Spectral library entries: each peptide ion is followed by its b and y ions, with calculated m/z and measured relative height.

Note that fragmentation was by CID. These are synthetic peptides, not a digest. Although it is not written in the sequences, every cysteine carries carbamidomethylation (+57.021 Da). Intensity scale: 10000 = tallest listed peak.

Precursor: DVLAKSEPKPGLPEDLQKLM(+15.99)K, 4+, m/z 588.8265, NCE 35
215.103 (rel. 700) = b2
268.167 (rel. 200) = y4++
294.148 (rel. 100) = y2
323.519 (rel. 100) = b9+++
328.187 (rel. 600) = b3
388.739 (rel. 1600) = y6++
399.224 (rel. 400) = b4
407.232 (rel. 300) = y3
446.252 (rel. 800) = y7++
462.255 (rel. 3101) = y12+++
504.953 (rel. 100) = y13+++
510.773 (rel. 100) = y8++
526.279 (rel. 200) = b15+++
527.319 (rel. 400) = b5
533.301 (rel. 200) = b10++
535.327 (rel. 4099) = y4
537.304 (rel. 4199) = y14+++
559.300 (rel. 1600) = y9++
561.811 (rel. 100) = b11++
563.973 (rel. 200) = b16+++
580.318 (rel. 600) = y15+++
609.329 (rel. 800) = y16+++
614.351 (rel. 100) = b6
615.842 (rel. 200) = y10++
618.353 (rel. 200) = b12++
644.352 (rel. 600) = y11++
652.027 (rel. 1500) = y17+++
663.386 (rel. 600) = y5
675.706 (rel. 3501) = y18+++
687.053 (rel. 200) = b19+++
692.879 (rel. 10000) = y12++
713.401 (rel. 5000) = y19+++
731.401 (rel. 900) = b14++
736.064 (rel. 300) = b20+++
743.393 (rel. 2600) = b7
746.424 (rel. 200) = y20+++
756.926 (rel. 200) = y13++
776.470 (rel. 300) = y6
788.914 (rel. 2600) = b15++
805.453 (rel. 600) = y14++
840.446 (rel. 100) = b8
845.457 (rel. 200) = b16++
891.497 (rel. 200) = y7
909.486 (rel. 300) = b17++
913.490 (rel. 500) = y16++
968.541 (rel. 500) = b9
1117.592 (rel. 300) = y9

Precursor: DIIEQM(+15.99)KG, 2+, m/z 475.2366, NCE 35
204.134 (rel. 500) = y2
229.118 (rel. 4800) = b2
304.639 (rel. 100) = y5++
342.202 (rel. 2200) = b3
351.170 (rel. 600) = y3
361.181 (rel. 4099) = y6++
437.721 (rel. 2300) = b7++
479.228 (rel. 200) = y4
599.304 (rel. 300) = b5
608.271 (rel. 5298) = y5
721.355 (rel. 10000) = y6
746.339 (rel. 800) = b6

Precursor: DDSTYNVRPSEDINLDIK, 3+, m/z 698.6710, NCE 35
231.061 (rel. 641) = b2
260.197 (rel. 513) = y2
318.093 (rel. 385) = b3
375.224 (rel. 128) = y3
419.141 (rel. 385) = b4
476.212 (rel. 641) = b8++
572.298 (rel. 2820) = y10++
582.204 (rel. 769) = b5
602.351 (rel. 513) = y5
632.776 (rel. 256) = b11++
650.349 (rel. 9873) = y11++
690.289 (rel. 1025) = b12++
715.435 (rel. 256) = y6
746.831 (rel. 256) = b13++
756.904 (rel. 6538) = y13++
795.316 (rel. 1538) = b7
830.462 (rel. 513) = y7
838.436 (rel. 10000) = y14++
888.960 (rel. 5000) = y15++
917.908 (rel. 385) = b16++
932.476 (rel. 8589) = y16++
951.417 (rel. 1025) = b8
974.450 (rel. 128) = b17++
1143.589 (rel. 1794) = y10

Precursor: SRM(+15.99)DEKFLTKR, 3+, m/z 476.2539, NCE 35
175.119 (rel. 1708) = y1
259.176 (rel. 244) = y4++
303.214 (rel. 732) = y2
332.711 (rel. 3660) = y5++
382.174 (rel. 244) = b6++
391.176 (rel. 488) = b3
396.758 (rel. 2439) = y6++
404.262 (rel. 3171) = y3
461.279 (rel. 10000) = y7++
506.203 (rel. 8779) = b4
512.250 (rel. 488) = b8++
517.346 (rel. 4390) = y4
518.793 (rel. 1219) = y8++
562.774 (rel. 244) = b9++
592.311 (rel. 244) = y9++
626.821 (rel. 2683) = b10++
635.245 (rel. 2683) = b5
664.414 (rel. 4634) = y5
763.340 (rel. 1464) = b6
792.509 (rel. 244) = y6

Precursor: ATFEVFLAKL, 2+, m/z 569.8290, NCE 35
260.197 (rel. 1448) = y2
331.234 (rel. 395) = y3
410.252 (rel. 395) = y7++
444.318 (rel. 789) = y4
449.203 (rel. 921) = b4
483.787 (rel. 1842) = y8++
504.282 (rel. 8027) = b9++
534.310 (rel. 1710) = y9++
548.271 (rel. 10000) = b5
591.386 (rel. 789) = y5
690.455 (rel. 658) = y6
695.340 (rel. 2236) = b6
808.424 (rel. 1448) = b7
819.497 (rel. 921) = y7
879.461 (rel. 4736) = b8
966.566 (rel. 921) = y8
1007.556 (rel. 2764) = b9

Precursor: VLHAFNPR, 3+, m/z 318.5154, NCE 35
136.589 (rel. 800) = y2++
175.119 (rel. 600) = y1
193.611 (rel. 400) = y3++
213.160 (rel. 200) = b2
267.145 (rel. 200) = y4++
272.172 (rel. 8501) = y2
284.666 (rel. 600) = b5++
302.664 (rel. 400) = y5++
341.687 (rel. 1100) = b6++
350.219 (rel. 700) = b3
371.193 (rel. 2100) = y6++
386.215 (rel. 2600) = y3
421.256 (rel. 400) = b4
427.735 (rel. 10000) = y7++
533.283 (rel. 300) = y4
568.324 (rel. 600) = b5
604.320 (rel. 600) = y5

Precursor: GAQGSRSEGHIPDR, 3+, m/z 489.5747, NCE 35
175.119 (rel. 2603) = y1
257.124 (rel. 274) = b3
314.146 (rel. 137) = b4
319.174 (rel. 685) = y5++
347.685 (rel. 2329) = y6++
387.199 (rel. 8081) = y3
401.178 (rel. 274) = b5
412.206 (rel. 548) = y7++
455.723 (rel. 548) = y8++
484.221 (rel. 9453) = b10++
500.283 (rel. 2466) = y4
533.773 (rel. 959) = y9++
540.763 (rel. 8491) = b11++
557.279 (rel. 274) = b6
577.289 (rel. 1096) = y10++
589.289 (rel. 137) = b12++
605.800 (rel. 10000) = y11++
637.342 (rel. 411) = y5
644.311 (rel. 274) = b7
646.803 (rel. 5068) = b13++
669.829 (rel. 5479) = y12++
694.363 (rel. 274) = y6
773.354 (rel. 1644) = b8
830.375 (rel. 685) = b9
967.434 (rel. 411) = b10

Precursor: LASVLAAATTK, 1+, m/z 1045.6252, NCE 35
349.208 (rel. 1666) = y3
371.229 (rel. 1333) = b4
420.245 (rel. 5835) = y4
484.313 (rel. 1333) = b5
491.282 (rel. 10000) = y5
555.350 (rel. 2834) = b6
562.320 (rel. 8667) = y6
626.387 (rel. 4666) = b7
675.404 (rel. 9834) = y7
697.424 (rel. 6333) = b8
774.472 (rel. 5669) = y8
798.472 (rel. 4500) = b9
861.504 (rel. 5498) = y9
899.520 (rel. 4333) = b10
932.541 (rel. 1666) = y10

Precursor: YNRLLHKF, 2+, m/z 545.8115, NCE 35
166.086 (rel. 421) = y1
278.114 (rel. 211) = b2
294.181 (rel. 947) = y2
399.224 (rel. 947) = b6++
407.258 (rel. 316) = y6++
431.240 (rel. 842) = y3
434.215 (rel. 526) = b3
463.272 (rel. 10000) = b7++
464.280 (rel. 3369) = y7++
657.408 (rel. 105) = y5
660.383 (rel. 1368) = b5
797.442 (rel. 3052) = b6
813.509 (rel. 211) = y6
925.537 (rel. 211) = b7

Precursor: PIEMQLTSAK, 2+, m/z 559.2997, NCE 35
211.144 (rel. 1500) = b2
305.182 (rel. 600) = y3
340.187 (rel. 1300) = b3
406.230 (rel. 900) = y4
471.227 (rel. 500) = b4
510.773 (rel. 100) = y9++
519.314 (rel. 800) = y5
599.286 (rel. 400) = b5
647.372 (rel. 1200) = y6
712.370 (rel. 500) = b6
778.413 (rel. 3000) = y7
813.417 (rel. 300) = b7
907.455 (rel. 10000) = y8
971.487 (rel. 100) = b9
1020.539 (rel. 1000) = y9